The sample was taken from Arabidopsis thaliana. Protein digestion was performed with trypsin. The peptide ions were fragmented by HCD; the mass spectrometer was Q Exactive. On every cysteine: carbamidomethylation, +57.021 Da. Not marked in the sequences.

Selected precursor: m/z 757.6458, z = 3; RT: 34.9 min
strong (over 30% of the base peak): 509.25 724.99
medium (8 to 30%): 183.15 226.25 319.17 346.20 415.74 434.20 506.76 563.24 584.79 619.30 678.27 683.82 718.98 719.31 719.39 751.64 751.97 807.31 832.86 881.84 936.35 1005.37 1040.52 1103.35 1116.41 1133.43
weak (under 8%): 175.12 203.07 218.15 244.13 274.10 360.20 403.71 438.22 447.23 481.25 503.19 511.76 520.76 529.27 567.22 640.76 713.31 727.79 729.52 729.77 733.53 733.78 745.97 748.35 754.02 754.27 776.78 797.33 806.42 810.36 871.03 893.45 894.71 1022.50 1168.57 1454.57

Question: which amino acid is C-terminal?
Arginine, written R.

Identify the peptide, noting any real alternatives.
KDQHPISSFQS[Phospho]EEDEDGSR
Match confidence: almost certain, 99%
Could also be: nothing close

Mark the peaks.
175.12 is y1; 319.17 is y3; 434.20 is y4; 563.24 is y5; 678.27 is y6; 807.31 is y7; 936.35 is y8; 1103.35 is y9; 776.78 is y13(2+); 881.84 is y15(2+); 244.13 is b2; 509.25 is b4; 719.39 is b6; 360.20 is b6(2+); 806.42 is b7; 403.71 is b7(2+); 893.45 is b8; 447.23 is b8(2+); 1040.52 is b9; 520.76 is b9(2+); 1168.57 is b10; 584.79 is b10(2+); 797.33 is b13(2+); 503.19 is y9-H3PO4(2+); 1133.43 is y10-H3PO4; 567.22 is y10-H3PO4(2+); 640.76 is y11-H3PO4(2+); 1454.57 is y13-H3PO4; 727.79 is y13-H3PO4(2+); 832.86 is y15-H3PO4(2+); 438.22 is b8-H2O(2+); 1022.50 is b9-H2O; 511.76 is b9-H2O(2+); 619.30 is b11-H3PO4(2+); 683.82 is b12-H3PO4(2+); 748.35 is b13-H3PO4(2+); 481.25 is a4; 724.99 is precursor-H3PO4(3+); 751.64 is precursor-H2O(3+); 751.97 is precursor-NH3(3+)

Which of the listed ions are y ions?
y1, y3, y4, y5, y6, y7, y8, y9, y13 and y15.

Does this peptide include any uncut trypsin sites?
Yes: after K1 (1 in all).

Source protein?
COP1-interacting protein 7 (C24_LOCUS12611, A0A5S9XDF1), residues 848 to 866; the same sequence is also encoded elsewhere (other genes: 4).